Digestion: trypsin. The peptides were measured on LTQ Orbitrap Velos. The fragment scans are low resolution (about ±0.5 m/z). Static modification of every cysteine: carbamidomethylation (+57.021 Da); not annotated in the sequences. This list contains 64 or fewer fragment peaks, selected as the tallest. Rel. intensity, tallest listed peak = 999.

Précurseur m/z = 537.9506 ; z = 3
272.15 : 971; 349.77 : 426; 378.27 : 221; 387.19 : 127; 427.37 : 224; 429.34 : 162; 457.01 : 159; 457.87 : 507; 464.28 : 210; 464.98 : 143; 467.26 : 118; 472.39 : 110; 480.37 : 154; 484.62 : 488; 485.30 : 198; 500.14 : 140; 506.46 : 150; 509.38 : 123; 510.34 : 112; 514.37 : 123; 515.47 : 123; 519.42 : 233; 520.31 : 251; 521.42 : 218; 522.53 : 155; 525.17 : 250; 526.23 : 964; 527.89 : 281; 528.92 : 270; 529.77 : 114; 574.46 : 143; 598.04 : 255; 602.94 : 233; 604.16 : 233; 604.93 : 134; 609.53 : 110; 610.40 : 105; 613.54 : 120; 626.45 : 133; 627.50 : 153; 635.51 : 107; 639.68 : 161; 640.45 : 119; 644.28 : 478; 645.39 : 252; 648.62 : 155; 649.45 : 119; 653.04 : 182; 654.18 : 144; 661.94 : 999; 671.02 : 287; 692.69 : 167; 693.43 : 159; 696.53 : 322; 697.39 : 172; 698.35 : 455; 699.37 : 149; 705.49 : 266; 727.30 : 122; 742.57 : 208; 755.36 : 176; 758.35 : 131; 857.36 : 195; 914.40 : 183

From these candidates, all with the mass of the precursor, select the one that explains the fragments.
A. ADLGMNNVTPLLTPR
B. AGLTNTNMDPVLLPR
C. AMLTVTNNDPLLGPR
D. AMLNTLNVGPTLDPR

Option D: AMLNTLNVGPTLDPR.

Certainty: high, 99%
Explained peaks:
y2+: 272.15
y6++: 349.77
y7++: 378.27
y3+: 387.19
b8++: 429.34
b9++: 457.87
y9++: 484.62
y4+: 500.14
b10++: 506.46
b12++: 613.54
b6+: 644.28
b6+ isotope: 645.39
b13-H2O++: 661.94
b13++: 671.02
y6+: 698.35
y6+ isotope: 699.37
y13++: 705.49
y7+: 755.36
b7+: 758.35
b8+: 857.36
b9+: 914.40